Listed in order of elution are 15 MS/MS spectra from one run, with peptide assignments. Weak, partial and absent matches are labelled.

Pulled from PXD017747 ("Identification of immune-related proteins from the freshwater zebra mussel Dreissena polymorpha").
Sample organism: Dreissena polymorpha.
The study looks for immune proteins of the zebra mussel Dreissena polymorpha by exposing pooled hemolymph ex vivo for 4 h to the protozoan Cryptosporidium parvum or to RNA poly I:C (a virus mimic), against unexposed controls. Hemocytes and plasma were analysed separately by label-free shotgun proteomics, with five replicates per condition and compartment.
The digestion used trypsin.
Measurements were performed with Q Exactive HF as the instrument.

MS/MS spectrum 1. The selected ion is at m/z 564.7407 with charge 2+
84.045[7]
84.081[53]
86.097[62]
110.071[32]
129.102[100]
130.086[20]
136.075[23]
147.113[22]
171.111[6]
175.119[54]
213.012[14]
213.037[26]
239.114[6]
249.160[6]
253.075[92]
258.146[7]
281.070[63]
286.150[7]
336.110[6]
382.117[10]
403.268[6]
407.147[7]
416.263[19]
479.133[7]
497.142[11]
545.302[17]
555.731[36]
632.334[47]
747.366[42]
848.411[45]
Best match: C[Pyro-carbamidomethyl]HTDSEIQR
Confidence in the match: 75%
Also possible: another sequence or form (25%)
Fragment annotation: 175.119 y1, 416.263 y3, 545.302 y4, 632.334 y5, 747.366 y6, 848.411 y7, 281.070 b2, 382.117 b3, 497.142 b4, 286.150 y2-NH3, 479.133 b4-H2O, 253.075 a2, 555.731 precursor-H2O++, 239.114 int HT, 84.045 imm(E-H2O), 86.097 imm(L/I), 110.071 imm(H)

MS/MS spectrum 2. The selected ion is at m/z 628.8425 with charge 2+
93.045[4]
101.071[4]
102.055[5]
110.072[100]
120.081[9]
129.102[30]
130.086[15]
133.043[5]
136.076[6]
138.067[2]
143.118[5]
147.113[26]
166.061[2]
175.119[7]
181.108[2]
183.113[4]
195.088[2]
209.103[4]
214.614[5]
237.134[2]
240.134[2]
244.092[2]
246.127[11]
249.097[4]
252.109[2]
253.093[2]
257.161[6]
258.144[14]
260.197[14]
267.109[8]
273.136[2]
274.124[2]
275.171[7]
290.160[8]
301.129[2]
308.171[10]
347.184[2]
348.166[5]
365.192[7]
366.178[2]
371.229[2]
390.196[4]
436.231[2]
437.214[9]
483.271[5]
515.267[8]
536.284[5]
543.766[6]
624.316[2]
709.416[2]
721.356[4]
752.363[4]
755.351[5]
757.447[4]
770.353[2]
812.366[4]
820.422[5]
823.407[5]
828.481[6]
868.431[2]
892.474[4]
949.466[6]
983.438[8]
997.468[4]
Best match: unknown

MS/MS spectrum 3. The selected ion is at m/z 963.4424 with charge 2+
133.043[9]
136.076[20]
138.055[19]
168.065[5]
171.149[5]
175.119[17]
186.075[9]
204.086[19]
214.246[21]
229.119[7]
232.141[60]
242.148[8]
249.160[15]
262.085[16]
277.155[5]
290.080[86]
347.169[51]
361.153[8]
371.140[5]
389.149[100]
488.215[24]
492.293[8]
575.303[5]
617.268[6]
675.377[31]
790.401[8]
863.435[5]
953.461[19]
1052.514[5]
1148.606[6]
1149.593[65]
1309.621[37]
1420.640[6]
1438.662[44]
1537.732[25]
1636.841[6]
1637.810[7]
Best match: C[Carbamidomethyl]EVVEC[Carbamidomethyl]PVYDSLKN[Deamidated]GR
Confidence in the match: 99%
Also possible: none in contention
Fragment annotation: 175.119 y1, 232.141 y2, 347.169 y3, 675.377 y6, 790.401 y7, 953.461 y8, 1149.593 y10, 575.303 y10++, 1309.621 y11, 1438.662 y12, 1537.732 y13, 290.080 b2, 389.149 b3, 488.215 b4, 1420.640 y12-H2O, 371.140 b3-H2O, 133.043 a1, 262.085 a2, 361.153 a3, 229.119 int EV, 136.076 imm(Y)

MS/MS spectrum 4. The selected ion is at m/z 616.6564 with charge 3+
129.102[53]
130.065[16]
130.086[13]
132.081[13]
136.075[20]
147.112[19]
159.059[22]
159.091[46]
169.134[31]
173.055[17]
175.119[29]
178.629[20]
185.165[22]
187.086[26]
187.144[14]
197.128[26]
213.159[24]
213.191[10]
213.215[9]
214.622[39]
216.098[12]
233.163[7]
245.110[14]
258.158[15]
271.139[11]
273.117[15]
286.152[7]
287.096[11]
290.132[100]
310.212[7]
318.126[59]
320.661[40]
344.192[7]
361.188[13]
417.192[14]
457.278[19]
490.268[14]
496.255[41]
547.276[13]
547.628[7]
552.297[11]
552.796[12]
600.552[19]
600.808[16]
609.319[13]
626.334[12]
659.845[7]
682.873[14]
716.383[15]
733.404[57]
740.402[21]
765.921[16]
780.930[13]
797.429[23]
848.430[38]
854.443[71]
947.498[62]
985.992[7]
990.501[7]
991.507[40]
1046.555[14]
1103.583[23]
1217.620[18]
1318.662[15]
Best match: DGNPVIFLHGGPGGGISPR as its M+1 isotope
Confidence in the match: 99%
Also possible: none in contention
Fragment annotation: 175.119 y1, 740.402 y8, 797.429 y9, 854.443 y10, 991.507 y11, 496.255 y11++, 552.796 y12++, 626.334 y13++, 682.873 y14++, 780.930 y16++, 173.055 b2, 287.096 b3, 1318.662 b14, 310.212 int PVI, 457.278 int PVIF

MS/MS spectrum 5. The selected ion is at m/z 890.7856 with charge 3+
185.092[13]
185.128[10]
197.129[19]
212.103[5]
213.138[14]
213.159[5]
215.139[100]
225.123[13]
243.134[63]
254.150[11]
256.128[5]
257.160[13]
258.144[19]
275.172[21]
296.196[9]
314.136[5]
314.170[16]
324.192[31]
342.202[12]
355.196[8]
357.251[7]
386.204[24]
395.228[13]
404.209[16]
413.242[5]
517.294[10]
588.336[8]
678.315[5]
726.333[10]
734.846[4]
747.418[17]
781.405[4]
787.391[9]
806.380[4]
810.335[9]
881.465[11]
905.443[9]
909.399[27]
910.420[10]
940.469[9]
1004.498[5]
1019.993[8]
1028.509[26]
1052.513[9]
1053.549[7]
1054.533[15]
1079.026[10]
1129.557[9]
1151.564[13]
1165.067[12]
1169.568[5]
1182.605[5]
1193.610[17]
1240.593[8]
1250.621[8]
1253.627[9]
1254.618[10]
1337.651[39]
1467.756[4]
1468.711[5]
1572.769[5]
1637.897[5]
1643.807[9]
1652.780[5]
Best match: EIVATTPDTVAH[Carbamidomethyl]QVFSNNTAIEQK
Confidence in the match: 70%
Also possible: another sequence or form (30%)
Fragment annotation: 275.172 y2, 404.209 y3, 517.294 y4, 588.336 y5, 1004.498 y9, 1151.564 y10, 1250.621 y11, 1572.769 y13, 1643.807 y14, 1028.509 y18++, 1079.026 y19++, 1129.557 y20++, 1165.067 y21++, 243.134 b2, 342.202 b3, 413.242 b4, 257.160 y2-H2O, 258.144 y2-NH3, 386.204 y3-H2O, 1019.993 y18-NH3++, 225.123 b2-H2O, 324.192 b3-H2O, 395.228 b4-H2O, 1253.627 b23-H2O++, 215.139 a2, 185.128 int AI, 213.159 int IV, 314.136 int TPD, 314.170 int AIE, 678.315 int PDTVAH[Carbamidomethyl]

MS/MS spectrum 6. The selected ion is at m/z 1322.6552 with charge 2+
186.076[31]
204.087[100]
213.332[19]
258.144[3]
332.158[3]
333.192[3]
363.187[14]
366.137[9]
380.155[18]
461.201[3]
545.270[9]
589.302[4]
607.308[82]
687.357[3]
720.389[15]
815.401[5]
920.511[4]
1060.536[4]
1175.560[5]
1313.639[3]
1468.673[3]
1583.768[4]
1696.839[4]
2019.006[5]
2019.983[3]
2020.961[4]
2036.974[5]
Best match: EKGFNKENIDFSAQDTVLPFSEK as its M+1 isotope
Confidence in the match: 90%
Also possible: none in contention
Fragment annotation: 363.187 y3, 607.308 y5, 720.389 y6, 920.511 y8, 1583.768 y14, 1696.839 y15, 258.144 b2, 1060.536 b9, 1175.560 b10, 2036.974 b18, 589.302 y5-H2O, 815.401 b7-H2O, 2019.983 b18-NH3, 1313.639 precursor-NH3++, 332.158 int PFS, 333.192 int KGF, 461.201 int PFSE

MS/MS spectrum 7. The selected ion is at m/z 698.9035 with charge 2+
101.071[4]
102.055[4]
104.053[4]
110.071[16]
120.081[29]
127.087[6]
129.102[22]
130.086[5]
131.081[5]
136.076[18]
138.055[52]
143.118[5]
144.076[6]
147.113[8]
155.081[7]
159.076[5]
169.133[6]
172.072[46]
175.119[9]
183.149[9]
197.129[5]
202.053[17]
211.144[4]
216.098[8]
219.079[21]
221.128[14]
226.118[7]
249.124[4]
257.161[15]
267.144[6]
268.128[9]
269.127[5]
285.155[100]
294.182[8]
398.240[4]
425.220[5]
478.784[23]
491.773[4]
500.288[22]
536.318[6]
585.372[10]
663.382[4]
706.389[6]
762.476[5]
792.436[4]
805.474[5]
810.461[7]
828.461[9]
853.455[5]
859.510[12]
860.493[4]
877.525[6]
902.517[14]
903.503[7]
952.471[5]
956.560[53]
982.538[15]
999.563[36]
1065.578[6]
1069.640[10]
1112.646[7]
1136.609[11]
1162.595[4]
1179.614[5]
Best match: NGILPPVMSGK[Carbamyl]LK
Confidence in the match: 85%
Also possible: another sequence or form (15%)
Fragment annotation: 147.113 y1, 706.389 y6, 902.517 y8, 999.563 y9, 500.288 y9++, 1112.646 y10, 172.072 b2, 285.155 b3, 398.240 b4, 129.102 y1-H2O, 130.086 y1-NH3, 982.538 y9-NH3, 491.773 y9-NH3++, 267.144 b3-H2O, 268.128 b3-NH3, 144.076 a2, 257.161 a3, 294.182 int PPV, 425.220 int PPVM, 104.053 imm(M)

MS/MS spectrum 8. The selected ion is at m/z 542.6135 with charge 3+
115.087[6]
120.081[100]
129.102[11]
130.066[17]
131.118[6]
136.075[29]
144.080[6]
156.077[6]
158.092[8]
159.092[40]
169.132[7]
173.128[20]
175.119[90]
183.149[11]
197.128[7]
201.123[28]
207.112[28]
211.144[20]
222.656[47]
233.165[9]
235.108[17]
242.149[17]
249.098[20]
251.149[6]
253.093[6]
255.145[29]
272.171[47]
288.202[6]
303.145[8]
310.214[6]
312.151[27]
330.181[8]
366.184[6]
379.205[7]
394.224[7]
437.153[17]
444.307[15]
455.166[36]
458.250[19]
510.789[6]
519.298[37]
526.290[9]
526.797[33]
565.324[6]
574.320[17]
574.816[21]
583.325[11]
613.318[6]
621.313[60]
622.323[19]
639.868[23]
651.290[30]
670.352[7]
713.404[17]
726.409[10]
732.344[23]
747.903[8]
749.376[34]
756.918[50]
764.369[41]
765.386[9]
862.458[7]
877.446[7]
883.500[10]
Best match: W[Oxidation]DHPVLLQYWPR
Confidence in the match: 55%
Also possible: WDH[Oxidation]PVLLQYWPR (20%); another sequence or form (25%)
Too few site-determining ions to place the modification firmly.
Fragment annotation, assuming the first: 175.119 y1, 272.171 y2, 458.250 y3, 621.313 y4, 749.376 y5, 862.458 y6, 455.166 b3, 651.290 b5, 764.369 b6, 877.446 b7, 158.092 y1-NH3, 255.145 y2-NH3, 732.344 y5-NH3, 437.153 b3-H2O, 310.214 int PVL, 136.075 imm(Y), 159.092 imm(W)

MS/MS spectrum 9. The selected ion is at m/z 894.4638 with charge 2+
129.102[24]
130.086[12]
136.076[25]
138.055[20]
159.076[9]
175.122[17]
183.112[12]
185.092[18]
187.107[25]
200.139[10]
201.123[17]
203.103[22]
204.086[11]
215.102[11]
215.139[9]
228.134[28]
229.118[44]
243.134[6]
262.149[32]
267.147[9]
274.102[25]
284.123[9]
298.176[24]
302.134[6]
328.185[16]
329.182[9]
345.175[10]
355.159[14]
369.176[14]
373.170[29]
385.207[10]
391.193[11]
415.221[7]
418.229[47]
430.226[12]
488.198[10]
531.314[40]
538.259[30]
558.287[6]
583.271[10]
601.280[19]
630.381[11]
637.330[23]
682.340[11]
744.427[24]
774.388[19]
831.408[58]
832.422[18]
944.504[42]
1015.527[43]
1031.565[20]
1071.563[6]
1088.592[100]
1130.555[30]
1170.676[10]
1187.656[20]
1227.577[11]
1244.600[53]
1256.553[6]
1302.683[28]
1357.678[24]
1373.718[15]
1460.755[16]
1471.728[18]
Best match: TTLNLNDALGHVFESR as its M+1 isotope
Confidence in the match: 99%
Also possible: none in contention
Fragment annotation: 175.122 y1, 262.149 y2, 391.193 y3, 538.259 y4, 637.330 y5, 774.388 y6, 831.408 y7, 944.504 y8, 1015.527 y9, 1130.555 y10, 1244.600 y11, 1357.678 y12, 1471.728 y13, 203.103 b2, 430.226 b4, 1227.577 y11-NH3, 185.092 b2-H2O, 298.176 b3-H2O, 329.182 int TLN

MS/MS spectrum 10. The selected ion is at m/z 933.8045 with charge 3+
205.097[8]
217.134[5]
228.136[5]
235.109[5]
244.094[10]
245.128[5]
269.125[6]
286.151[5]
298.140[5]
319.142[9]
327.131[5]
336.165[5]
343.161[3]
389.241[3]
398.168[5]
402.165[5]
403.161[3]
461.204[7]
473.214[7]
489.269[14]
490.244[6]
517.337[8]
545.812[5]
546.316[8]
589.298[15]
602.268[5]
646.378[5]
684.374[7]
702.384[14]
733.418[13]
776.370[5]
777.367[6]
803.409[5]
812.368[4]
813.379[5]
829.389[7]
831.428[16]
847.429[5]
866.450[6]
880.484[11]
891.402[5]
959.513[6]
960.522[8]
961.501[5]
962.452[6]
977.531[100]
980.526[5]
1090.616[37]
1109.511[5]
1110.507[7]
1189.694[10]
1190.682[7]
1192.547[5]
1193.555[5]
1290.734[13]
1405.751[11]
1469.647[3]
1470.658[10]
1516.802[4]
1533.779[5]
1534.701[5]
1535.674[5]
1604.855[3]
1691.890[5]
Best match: GFNK[Carbamyl]ENIDFSAQDTVLPFSEKLEK
Confidence in the match: 90%
Also possible: none in contention
Fragment annotation: 389.241 y3, 517.337 y4, 646.378 y5, 733.418 y6, 880.484 y7, 977.531 y8, 489.269 y8++, 1090.616 y9, 545.812 y9++, 1189.694 y10, 1290.734 y11, 1405.751 y12, 1604.855 y14, 1691.890 y15, 205.097 b2, 319.142 b3, 490.244 b4, 959.513 y8-H2O, 960.522 y8-NH3, 1516.802 y13-NH3, 473.214 b4-NH3, 602.268 b5-NH3, 829.389 b7-NH3, 217.134 int PF-CO, 228.136 int NI, 235.109 int FS, 244.094 int EN, 245.128 int PF, 286.151 int NK[Carbamyl], 343.161 int NID, 402.165 int SAQD, 461.204 int PFSE, 589.298 int PFSEK, 702.384 int PFSEKL

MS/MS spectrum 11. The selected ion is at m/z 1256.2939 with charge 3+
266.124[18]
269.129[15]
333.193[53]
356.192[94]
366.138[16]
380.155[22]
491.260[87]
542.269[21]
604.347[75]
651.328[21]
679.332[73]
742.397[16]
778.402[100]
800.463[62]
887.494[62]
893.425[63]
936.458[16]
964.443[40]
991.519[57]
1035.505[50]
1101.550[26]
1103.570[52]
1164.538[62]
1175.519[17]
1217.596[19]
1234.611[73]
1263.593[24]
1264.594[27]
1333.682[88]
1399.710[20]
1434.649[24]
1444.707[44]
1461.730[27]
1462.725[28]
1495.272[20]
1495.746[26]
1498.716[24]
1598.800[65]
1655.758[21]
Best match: INQWHVDAAEVTSLGGVYVQHQVMSESPVLGTWK as its M+1 isotope
Confidence in the match: 98%
Also possible: none in contention
Fragment annotation: 333.193 y2, 491.260 y4, 604.347 y5, 800.463 y7, 887.494 y8, 1103.570 y10, 1234.611 y11, 1333.682 y12, 1461.730 y13, 1598.800 y14, 1101.550 y20++, 356.192 b3, 542.269 b4, 679.332 b5, 778.402 b6, 893.425 b7, 1035.505 b9, 1164.538 b10, 1263.593 b11, 1217.596 y11-NH3, 1444.707 y13-NH3, 1434.649 b13-NH3, 266.124 int QH, 1264.594 b11 isotope, 1462.725 y13 isotope

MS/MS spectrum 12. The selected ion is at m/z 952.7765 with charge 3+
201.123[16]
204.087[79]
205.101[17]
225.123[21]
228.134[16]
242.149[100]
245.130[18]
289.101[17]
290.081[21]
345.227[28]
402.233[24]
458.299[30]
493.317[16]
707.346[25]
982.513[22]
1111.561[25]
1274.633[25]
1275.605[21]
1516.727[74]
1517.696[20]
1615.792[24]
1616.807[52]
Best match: IQYGSC[Carbamidomethyl]EC[Carbamidomethyl]GAIVNQYENLMMAFKK as its M+2 isotope
Confidence in the match: 90%
Also possible: none in contention
Fragment annotation: 493.317 y4, 982.513 y8, 1111.561 y9, 1274.633 y10, 1516.727 y12, 1615.792 y13, 242.149 b2, 225.123 b2-NH3, 228.134 int NL, 245.130 int LM, 290.081 int C[Carbamidomethyl]E, 1616.807 y13 isotope

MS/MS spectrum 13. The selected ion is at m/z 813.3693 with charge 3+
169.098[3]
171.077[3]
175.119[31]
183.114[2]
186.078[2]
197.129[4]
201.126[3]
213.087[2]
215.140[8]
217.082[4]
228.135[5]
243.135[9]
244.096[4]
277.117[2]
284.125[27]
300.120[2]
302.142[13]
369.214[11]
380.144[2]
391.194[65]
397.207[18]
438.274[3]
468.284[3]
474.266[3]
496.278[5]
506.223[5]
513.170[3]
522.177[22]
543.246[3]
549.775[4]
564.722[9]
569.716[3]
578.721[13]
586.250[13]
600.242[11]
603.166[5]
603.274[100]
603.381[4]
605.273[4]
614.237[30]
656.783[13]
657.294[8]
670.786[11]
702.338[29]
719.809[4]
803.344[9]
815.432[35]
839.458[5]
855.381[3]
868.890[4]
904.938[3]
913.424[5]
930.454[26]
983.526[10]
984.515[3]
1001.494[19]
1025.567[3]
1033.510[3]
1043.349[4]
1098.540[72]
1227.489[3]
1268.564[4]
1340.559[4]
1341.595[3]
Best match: GGESDSETIELALPADLVPDSER and a calcium ion in place of two protons (+37.947 Da), position not fixed by the fragments
Confidence in the match: 90%
Also possible: none in contention
Fragment annotation: 175.119 y1, 391.194 y3, 506.223 y4, 603.274 y5, 302.142 y5++, 702.338 y6, 815.432 y7, 930.454 y8, 1001.494 y9, 1098.540 y10, 549.775 y10++, 244.096 b3, 1043.349 b10, 1227.489 b12, 1340.559 b13, 586.250 y5-NH3, 913.424 y8-NH3, 169.098 int PA, 197.129 int VP, 213.087 int PD, 215.140 int TI, 217.082 int ES, 243.135 int IE, 284.125 int PAD, 300.120 int PDS, 397.207 int LPAD, 496.278 int PADLV

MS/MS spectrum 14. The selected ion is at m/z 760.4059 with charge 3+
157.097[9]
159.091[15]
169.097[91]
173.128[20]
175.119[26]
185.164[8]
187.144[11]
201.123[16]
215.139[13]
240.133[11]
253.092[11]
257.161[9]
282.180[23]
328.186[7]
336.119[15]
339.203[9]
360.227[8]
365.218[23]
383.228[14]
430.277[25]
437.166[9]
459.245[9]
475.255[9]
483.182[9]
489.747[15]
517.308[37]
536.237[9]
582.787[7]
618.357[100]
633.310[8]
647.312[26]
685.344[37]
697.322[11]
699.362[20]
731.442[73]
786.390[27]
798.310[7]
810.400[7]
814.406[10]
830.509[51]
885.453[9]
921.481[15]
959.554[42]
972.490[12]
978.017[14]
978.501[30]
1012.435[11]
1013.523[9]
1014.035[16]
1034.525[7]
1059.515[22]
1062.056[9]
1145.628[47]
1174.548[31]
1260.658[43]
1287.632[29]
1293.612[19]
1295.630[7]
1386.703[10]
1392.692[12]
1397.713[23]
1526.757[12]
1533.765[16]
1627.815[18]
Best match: GVPALTITEHDWEVITSGVVR
Confidence in the match: 75%
Also possible: another sequence or form (25%)
Fragment annotation: 175.119 y1, 430.277 y4, 517.308 y5, 618.357 y6, 731.442 y7, 830.509 y8, 959.554 y9, 1145.628 y10, 1260.658 y11, 1397.713 y12, 699.362 y12++, 1526.757 y13, 1627.815 y14, 814.406 y14++, 921.481 y16++, 978.017 y17++, 1062.056 y19++, 157.097 b2, 257.161 y2-NH3, 169.097 int PA, 187.144 int LT-CO, 215.139 int LT, 253.092 int HD, 282.180 int PAL, 383.228 int PALT, 483.182 int TEHD, 159.091 imm(W)

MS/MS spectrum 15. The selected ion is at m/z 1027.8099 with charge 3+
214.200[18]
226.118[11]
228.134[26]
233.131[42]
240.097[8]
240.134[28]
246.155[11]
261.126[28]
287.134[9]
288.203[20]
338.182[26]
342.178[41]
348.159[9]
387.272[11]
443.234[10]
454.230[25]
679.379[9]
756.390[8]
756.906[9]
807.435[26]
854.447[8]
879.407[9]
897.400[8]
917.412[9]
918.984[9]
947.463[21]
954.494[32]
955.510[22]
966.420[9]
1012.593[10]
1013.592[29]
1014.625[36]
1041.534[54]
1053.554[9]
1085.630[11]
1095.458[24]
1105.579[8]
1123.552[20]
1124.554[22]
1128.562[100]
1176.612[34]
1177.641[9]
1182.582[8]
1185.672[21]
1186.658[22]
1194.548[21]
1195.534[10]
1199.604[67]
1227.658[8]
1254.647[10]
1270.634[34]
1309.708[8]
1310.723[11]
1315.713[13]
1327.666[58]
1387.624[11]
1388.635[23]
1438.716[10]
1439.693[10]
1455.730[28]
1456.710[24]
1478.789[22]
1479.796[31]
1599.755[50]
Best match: M[Oxidation]ISLFDNEEVGSESAQGAASSFQEYVLR as its M+1 isotope
Confidence in the match: 95%
Also possible: none in contention
Fragment annotation: 288.203 y2, 387.272 y3, 679.379 y5, 807.435 y6, 954.494 y7, 1041.534 y8, 1128.562 y9, 1199.604 y10, 1270.634 y11, 1327.666 y12, 1455.730 y13, 261.126 b2, 348.159 b3, 966.420 b8, 1095.458 b9, 1194.548 b10, 1182.582 y10-NH3, 1438.716 y13-NH3, 443.234 b4-H2O, 233.131 a2, 287.134 int SAQ